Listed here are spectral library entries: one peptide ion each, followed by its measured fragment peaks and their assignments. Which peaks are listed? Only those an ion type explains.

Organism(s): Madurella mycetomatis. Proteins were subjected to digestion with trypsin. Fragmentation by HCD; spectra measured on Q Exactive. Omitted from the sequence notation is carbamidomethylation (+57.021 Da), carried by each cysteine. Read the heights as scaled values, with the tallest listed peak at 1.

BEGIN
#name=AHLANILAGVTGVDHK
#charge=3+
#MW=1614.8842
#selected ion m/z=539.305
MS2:
209.104 ... 0.604 (b2)
240.133 ... 0.174 (int GVT-H2O)
258.145 ... 0.162 (int GVT)
266.160 ... 0.298 (y2-H2O)
284.172 ... 0.563 (y2)
322.188 ... 0.445 (b3)
381.188 ... 0.204 (y3-H2O)
399.198 ... 0.158 (y3)
490.239 ... 0.413 (b5-NH3)
507.269 ... 0.712 (b5)
555.288 ... 0.182 (y5)
592.360 ... 0.165 (a6)
620.352 ... 1.000 (b6)
656.337 ... 0.447 (y6)
812.432 ... 0.155 (y8)
883.467 ... 0.171 (y9)
END
Confidence in the match: 0.90

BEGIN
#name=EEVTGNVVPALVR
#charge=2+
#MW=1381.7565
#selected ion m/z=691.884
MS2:
141.102 ... 0.034 (int PA-CO)
158.092 ... 0.039 (y1-NH3)
159.076 ... 0.054 (int TG)
169.097 ... 0.117 (int PA)
172.072 ... 0.055 (int GN)
173.128 ... 0.077 (int VT-CO)
175.119 ... 0.270 (y1)
183.113 ... 0.060 (int VT-H2O)
185.129 ... 0.040 (int AL)
201.123 ... 0.149 (int VT)
214.119 ... 0.038 (int NV)
231.097 ... 0.431 (a2)
241.081 ... 0.302 (b2-H2O)
257.160 ... 0.081 (y2-NH3)
259.092 ... 0.553 (b2)
271.140 ... 0.095 (int GNV)
273.119 ... 0.166 (int TGN)
274.187 ... 0.060 (y2)
282.181 ... 0.182 (int PAL)
340.148 ... 0.103 (b3-H2O)
358.161 ... 0.055 (b3)
370.247 ... 0.051 (y3-NH3)
372.188 ... 0.133 (int VTGN)
381.248 ... 0.120 (int VPAL)
387.272 ... 0.039 (y3)
441.198 ... 0.125 (b4-H2O)
538.335 ... 0.233 (y5-NH3)
555.361 ... 1.000 (y5)
613.241 ... 0.033 (b6-NH3)
654.429 ... 0.586 (y6)
711.332 ... 0.065 (b7-H2O)
753.497 ... 0.308 (y7)
867.539 ... 0.253 (y8)
907.528 ... 0.039 (y9-NH3)
924.563 ... 0.695 (y9)
1008.583 ... 0.037 (y10-NH3)
1025.610 ... 0.730 (y10)
1124.676 ... 0.153 (y11)
END
Confidence in the match: 0.99

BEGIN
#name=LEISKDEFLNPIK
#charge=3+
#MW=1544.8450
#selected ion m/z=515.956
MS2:
147.113 ... 0.268 (y1)
215.139 ... 1.000 (a2)
243.133 ... 0.280 (b2)
260.197 ... 0.132 (y2)
325.188 ... 0.081 (int LNP)
331.161 ... 0.087 (int SKD)
357.250 ... 0.471 (y3)
375.204 ... 0.047 (int FLN)
392.145 ... 0.118 (int DEF)
454.267 ... 0.088 (y4-NH3)
471.293 ... 0.167 (y4)
584.378 ... 0.142 (y5)
731.445 ... 0.066 (y6)
860.486 ... 0.072 (y7)
975.517 ... 0.233 (y8)
1103.620 ... 0.052 (y9)
1190.641 ... 0.062 (y10)
END
Confidence in the match: 0.99

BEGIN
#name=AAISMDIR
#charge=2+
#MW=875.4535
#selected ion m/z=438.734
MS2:
143.082 ... 0.102 (b2)
157.133 ... 0.057 (int AI-CO)
158.093 ... 0.089 (y1-NH3)
173.128 ... 0.227 (int IS-CO)
175.119 ... 0.333 (y1)
185.129 ... 0.034 (int AI)
201.124 ... 0.148 (int IS)
219.079 ... 0.035 (int SM)
229.118 ... 0.042 (int DI)
271.176 ... 0.115 (y2-NH3)
288.203 ... 1.000 (y2)
334.105 ... 0.101 (int SMD)
386.206 ... 0.021 (y3-NH3)
403.230 ... 0.035 (y3)
447.193 ... 0.019 (int ISMD)
534.273 ... 0.055 (y4)
621.301 ... 0.476 (y5)
734.385 ... 0.128 (y6)
END
Confidence in the match: 0.99

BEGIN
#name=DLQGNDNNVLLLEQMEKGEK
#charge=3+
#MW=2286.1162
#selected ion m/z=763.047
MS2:
147.113 ... 0.121 (y1)
201.123 ... 1.000 (a2)
229.118 ... 0.301 (b2)
327.201 ... 0.178 (int NVL)
333.177 ... 0.204 (y3)
461.273 ... 0.153 (y4)
590.318 ... 0.406 (y5)
721.353 ... 0.147 (y6)
849.405 ... 0.138 (y7)
978.457 ... 0.256 (y8)
1091.527 ... 0.401 (y9)
1204.622 ... 0.281 (y10)
1317.703 ... 0.226 (y11)
END
Confidence in the match: 0.99